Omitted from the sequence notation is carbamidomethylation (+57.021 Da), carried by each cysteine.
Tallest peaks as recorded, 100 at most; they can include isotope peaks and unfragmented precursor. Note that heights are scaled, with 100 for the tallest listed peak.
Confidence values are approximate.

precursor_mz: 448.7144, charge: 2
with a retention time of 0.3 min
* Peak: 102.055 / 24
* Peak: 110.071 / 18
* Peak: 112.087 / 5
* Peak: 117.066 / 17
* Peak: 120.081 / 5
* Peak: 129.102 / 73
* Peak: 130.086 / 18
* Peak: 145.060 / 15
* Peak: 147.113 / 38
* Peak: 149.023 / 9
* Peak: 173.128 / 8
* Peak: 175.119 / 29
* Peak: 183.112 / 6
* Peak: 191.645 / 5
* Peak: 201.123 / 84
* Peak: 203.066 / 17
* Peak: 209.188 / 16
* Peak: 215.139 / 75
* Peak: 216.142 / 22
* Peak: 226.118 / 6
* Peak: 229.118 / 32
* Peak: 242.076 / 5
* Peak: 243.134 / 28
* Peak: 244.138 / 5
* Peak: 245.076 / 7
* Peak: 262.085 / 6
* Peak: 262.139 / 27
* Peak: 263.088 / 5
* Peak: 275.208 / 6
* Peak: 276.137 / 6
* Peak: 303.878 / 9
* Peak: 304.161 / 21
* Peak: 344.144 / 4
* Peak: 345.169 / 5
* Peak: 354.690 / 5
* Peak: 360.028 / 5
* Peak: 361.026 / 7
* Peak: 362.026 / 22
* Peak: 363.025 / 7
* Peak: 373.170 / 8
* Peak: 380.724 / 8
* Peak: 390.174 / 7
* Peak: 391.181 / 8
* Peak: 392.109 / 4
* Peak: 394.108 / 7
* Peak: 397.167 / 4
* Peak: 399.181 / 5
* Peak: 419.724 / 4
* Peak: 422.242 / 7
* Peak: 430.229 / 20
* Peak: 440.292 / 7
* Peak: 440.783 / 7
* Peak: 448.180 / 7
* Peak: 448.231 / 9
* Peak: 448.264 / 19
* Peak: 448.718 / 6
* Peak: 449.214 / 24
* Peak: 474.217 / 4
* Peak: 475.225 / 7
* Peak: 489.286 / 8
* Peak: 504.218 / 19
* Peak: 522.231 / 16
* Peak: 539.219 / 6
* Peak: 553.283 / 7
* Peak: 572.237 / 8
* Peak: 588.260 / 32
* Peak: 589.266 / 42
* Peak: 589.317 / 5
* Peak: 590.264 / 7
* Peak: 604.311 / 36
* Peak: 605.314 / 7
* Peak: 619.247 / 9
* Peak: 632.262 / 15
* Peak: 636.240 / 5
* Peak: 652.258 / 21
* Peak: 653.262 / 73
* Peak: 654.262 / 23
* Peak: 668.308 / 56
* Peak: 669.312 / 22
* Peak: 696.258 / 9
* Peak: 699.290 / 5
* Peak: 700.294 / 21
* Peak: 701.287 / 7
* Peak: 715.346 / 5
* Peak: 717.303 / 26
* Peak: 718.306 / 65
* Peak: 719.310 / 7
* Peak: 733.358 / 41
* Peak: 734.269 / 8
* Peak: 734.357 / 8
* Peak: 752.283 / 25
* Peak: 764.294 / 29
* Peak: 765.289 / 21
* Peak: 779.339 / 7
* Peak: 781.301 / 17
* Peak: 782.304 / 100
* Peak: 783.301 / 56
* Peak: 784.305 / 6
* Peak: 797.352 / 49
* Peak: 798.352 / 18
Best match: VEDMM(ox)KK
Estimated probability: 0.95
Alternative assignments: none close
Modifications: oxidation on M5
Mass error: -0.1 ppm
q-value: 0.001
Protein: Elongation factor 2 (EEF2, P13639)
Taxon: Homo sapiens
Measured neutral mass: 895.414 Da
Stretches of unproven order: none
Fragment matches: 201.12 a(2); 129.10 y(1)-H2O; 668.31 y(5); 797.35 y(6); 733.36 y(6)-CH4SO; 147.11 y(1); 604.31 y(5)-CH4SO; 229.12 b(2); 102.06 E immonium; 669.31 y(5) 13C; 130.09 y(1)-NH3; 798.35 y(6) 13C; 489.29 y(4)-CH4SO; 734.36 y(6)-CH4SO 13C; 390.17 y(6)-H2O++; 422.24 y(3); 553.28 y(4); 779.34 y(6)-H2O; 394.11 internal DMM(ox); 605.31 y(5)-CH4SO 13C; 275.21 y(2); 399.18 y(6)++; 344.14 b(3)

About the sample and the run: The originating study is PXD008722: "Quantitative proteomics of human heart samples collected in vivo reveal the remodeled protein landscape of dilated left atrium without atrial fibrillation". The sample was taken from Homo sapiens. Conditions of this sample: material: right atrium biopsy; clinical group: mitral valve regurgitation; fraction: 4. Proteolysis was carried out with trypsin. Recorded with HCD fragmentation (instrument: Q Exactive).